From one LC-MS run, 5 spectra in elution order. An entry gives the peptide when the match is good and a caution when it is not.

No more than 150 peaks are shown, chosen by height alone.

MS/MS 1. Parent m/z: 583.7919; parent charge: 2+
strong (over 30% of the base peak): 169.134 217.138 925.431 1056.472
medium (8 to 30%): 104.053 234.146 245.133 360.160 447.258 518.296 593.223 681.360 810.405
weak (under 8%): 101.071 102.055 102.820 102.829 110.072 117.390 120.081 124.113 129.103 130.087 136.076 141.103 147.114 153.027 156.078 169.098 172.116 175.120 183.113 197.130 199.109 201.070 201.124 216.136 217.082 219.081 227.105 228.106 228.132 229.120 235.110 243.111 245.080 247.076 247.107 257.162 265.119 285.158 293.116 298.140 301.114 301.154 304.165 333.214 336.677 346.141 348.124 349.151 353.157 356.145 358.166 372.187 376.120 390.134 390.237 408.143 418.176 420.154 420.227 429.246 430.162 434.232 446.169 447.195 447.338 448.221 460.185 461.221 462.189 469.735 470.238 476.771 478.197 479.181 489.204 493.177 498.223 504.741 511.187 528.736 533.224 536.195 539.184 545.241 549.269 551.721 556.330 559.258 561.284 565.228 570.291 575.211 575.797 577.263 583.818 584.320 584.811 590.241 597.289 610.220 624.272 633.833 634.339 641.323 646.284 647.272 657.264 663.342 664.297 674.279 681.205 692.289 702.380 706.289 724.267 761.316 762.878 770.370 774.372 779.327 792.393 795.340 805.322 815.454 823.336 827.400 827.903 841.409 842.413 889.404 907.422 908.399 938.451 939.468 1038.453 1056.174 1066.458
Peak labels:
a1	102.06
immonium H	110.07
y1	156.08
a2	201.12
b2	229.12
y2	243.11
y9^2+	469.74
y9^2+ iso1	470.24
y5	570.29
b6	597.29
y6	641.32
y7	770.37
y8	841.41
y8 iso1	842.41
y9	938.45
Proposed peptides:
* EVPAEAEVVSH	25%

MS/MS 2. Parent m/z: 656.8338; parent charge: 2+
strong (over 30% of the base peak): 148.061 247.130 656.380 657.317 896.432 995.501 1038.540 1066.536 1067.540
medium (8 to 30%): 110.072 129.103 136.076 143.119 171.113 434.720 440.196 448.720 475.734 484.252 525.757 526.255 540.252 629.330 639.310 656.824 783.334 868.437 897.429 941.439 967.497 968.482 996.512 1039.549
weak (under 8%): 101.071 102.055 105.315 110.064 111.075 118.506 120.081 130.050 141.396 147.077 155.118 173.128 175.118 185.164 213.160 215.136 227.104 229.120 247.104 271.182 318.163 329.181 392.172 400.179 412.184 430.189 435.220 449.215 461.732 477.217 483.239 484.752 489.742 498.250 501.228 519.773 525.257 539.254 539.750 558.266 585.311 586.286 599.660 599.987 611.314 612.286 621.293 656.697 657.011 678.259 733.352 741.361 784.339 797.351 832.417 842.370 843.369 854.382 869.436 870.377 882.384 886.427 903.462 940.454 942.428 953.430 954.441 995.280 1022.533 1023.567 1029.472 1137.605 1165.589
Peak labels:
immonium E	102.06
y1-18	130.05
immonium Y	136.08
internal VA-28	143.12
y1	148.06
internal VA	171.11
internal LV-28	185.16
internal LV	213.16
y2-18	229.12
y2	247.13
y3	318.16
b6^2+	392.17
b7-17^2+	440.20
b7^2+	448.72
internal YRE	449.22
b3	483.24
b8-17^2+	489.74
b8^2+	498.25
b9-17^2+	525.26
b4	612.29
b6	783.33
b6 iso1	784.34
a7	868.44
a7 iso1	869.44
b7	896.43
b7 iso1	897.43
a8	967.50
b8	995.50
b8 iso1	996.51
a9	1038.54
a9 iso1	1039.55
b9	1066.54
b9 iso1	1067.54
a10	1137.61
b10	1165.59
Proposed peptides:
* YYREGNLVAVE	99%
Formula: C59H89N15O19
Matched intensity: 50%

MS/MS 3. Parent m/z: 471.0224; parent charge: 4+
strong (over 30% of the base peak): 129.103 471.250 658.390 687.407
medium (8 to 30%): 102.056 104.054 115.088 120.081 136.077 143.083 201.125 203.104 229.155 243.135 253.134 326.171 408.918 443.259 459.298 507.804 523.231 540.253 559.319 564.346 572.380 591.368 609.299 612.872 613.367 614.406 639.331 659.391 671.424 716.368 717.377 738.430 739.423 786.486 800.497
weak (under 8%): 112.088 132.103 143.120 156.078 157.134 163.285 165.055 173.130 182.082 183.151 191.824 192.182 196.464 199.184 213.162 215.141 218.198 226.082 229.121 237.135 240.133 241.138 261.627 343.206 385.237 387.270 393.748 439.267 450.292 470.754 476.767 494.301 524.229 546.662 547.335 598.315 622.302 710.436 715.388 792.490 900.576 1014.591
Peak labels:
immonium R-17	112.09
immonium F	120.08
y4-17^2+	243.14
y7-17^2+	385.24
y3	387.27
y7^2+	393.75
y8^2+	450.29
y6	687.41
y7	786.49
Proposed peptides:
* KFWPADVHLVGKDIVR with an M+1 precursor	45%

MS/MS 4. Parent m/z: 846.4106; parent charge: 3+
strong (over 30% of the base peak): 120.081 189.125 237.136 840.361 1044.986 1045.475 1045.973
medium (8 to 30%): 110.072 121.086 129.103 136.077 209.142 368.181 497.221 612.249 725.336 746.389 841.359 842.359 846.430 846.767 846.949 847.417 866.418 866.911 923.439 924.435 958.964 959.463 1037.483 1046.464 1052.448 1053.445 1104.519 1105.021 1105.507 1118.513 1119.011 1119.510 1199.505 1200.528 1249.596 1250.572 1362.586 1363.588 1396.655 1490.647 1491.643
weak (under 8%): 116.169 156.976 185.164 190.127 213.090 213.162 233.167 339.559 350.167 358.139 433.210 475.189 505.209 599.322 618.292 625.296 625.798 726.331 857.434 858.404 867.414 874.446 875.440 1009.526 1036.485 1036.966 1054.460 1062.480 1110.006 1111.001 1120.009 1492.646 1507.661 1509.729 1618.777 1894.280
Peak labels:
immonium H	110.07
immonium F	120.08
immonium F iso1	121.09
immonium Y	136.08
y2	189.13
y2 iso1	190.13
a2	209.14
internal DP	213.09
internal IV	213.16
b2	237.14
b3-18	350.17
internal NAGD	358.14
b3	368.18
internal GDFI	433.21
internal VMED	475.19
b4	497.22
b5	612.25
b6	725.34
b7	840.36
b7 iso1	841.36
b7 iso2	842.36
b14^2+	866.42
b15^2+	923.44
b16^2+	958.96
b16^2+ iso1	959.46
b18-17^2+	1036.49
b18^2+	1044.99
b9	1052.45
b9 iso1	1053.45
b19-17^2+	1110.01
b19^2+	1118.51
b19^2+ iso1	1119.01
b19^2+ iso2	1119.51
b19^2+ iso3	1120.01
b10	1199.51
b11	1362.59
b11 iso1	1363.59
b12	1490.65
b12 iso1	1491.64
b12 iso2	1492.65
Proposed peptides:
* HVMEDLDPDFYQKINAGDFIVA	99%
Formula: C115H169N27O36S
Matched intensity: 61%

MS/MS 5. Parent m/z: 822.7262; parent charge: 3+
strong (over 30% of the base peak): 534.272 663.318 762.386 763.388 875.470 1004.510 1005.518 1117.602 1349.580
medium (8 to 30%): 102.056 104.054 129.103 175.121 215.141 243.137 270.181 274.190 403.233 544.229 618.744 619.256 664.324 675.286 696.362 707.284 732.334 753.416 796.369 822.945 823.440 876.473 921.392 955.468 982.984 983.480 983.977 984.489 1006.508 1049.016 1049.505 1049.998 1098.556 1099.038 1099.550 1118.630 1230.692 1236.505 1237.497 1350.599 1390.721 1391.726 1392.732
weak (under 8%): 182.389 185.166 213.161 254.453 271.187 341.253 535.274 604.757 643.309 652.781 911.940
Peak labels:
immonium E	102.06
immonium M	104.05
y1	175.12
internal LV-28	185.17
internal LV	213.16
internal EL-28	215.14
internal EL	243.14
y2	274.19
y3	403.23
y4	534.27
y4 iso1	535.27
b11^2+	618.74
y5	663.32
y5 iso1	664.32
b12^2+	675.29
b6	707.28
y6	762.39
y6 iso1	763.39
b14^2+	796.37
y7	875.47
y7 iso1	876.47
b8	921.39
y8	1004.51
y8 iso1	1005.52
y9	1117.60
y10	1230.69
b11	1236.51
b12	1349.58
Proposed peptides:
* M(ox)NKADMVDDAELLELVEMEVR	50%
* MNKADM(ox)VDDAELLELVEMEVR	45%
The fragments leave the site open.

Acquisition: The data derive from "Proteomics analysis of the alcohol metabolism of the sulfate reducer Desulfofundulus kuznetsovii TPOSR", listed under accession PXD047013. The specimen is from Desulfofundulus sp. TPOSR. The sample: strain: TPOSR (DSM 110707); genome: GCF_011393055.1; material: cells; time: mid-exponential phase. Digest: trypsin. Acquisition: HCD on Orbitrap Exploris 480.